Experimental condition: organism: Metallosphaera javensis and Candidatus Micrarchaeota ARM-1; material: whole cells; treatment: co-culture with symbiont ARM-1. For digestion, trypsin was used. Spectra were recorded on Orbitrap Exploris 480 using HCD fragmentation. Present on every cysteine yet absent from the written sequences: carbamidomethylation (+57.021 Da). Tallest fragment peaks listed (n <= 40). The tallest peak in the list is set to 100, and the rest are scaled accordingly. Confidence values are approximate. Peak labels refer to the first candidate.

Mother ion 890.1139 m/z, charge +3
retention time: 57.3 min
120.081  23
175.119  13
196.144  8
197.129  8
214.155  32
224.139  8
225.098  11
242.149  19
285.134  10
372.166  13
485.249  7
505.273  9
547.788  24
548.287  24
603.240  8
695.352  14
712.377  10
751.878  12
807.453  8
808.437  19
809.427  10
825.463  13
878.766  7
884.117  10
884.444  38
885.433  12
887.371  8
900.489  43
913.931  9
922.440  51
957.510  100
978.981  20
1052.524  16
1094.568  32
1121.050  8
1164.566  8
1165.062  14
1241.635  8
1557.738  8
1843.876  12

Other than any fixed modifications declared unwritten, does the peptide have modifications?
None.

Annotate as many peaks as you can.
immonium F = 120.081 | y1 = 175.119 | a2 = 214.155 | b2-H2O = 224.139 | int(SH) = 225.098 | b2 = 242.149 | int(HF) = 285.134 | int(SHF) = 372.166 | int(SHFL) = 485.249 | y5 = 505.273 | y11++ = 547.788 | b5-NH3 = 548.287 | int(PEDFN) = 603.240 | b6-NH3 = 695.352 | b6 = 712.377 | y14++ = 751.878 | b7-H2O = 807.453 | b7-NH3 = 808.437 | b7 = 825.463 | precursor-H2O+++ = 884.117 | precursor-NH3+++ = 884.444 | y9 = 900.489 | y17-NH3++ = 913.931 | y17++ = 922.440 | y10 = 957.510 | y18++ = 978.981 | y19++ = 1052.524 | y11 = 1094.568 | y20++ = 1121.050 | y21++ = 1164.566 | y21++ iso1 = 1165.062 | y12 = 1241.635 | b13-NH3 = 1557.738 | y17 = 1843.876

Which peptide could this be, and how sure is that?
QIVSHFLPEDFNFHGPANISSGVR
Assignment confidence: confident, 99%
Not ruled out: none found

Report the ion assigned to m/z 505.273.
The peak at m/z 505.273 comes from y5, that is, the last 5 residues (SSGVR), charge 1+.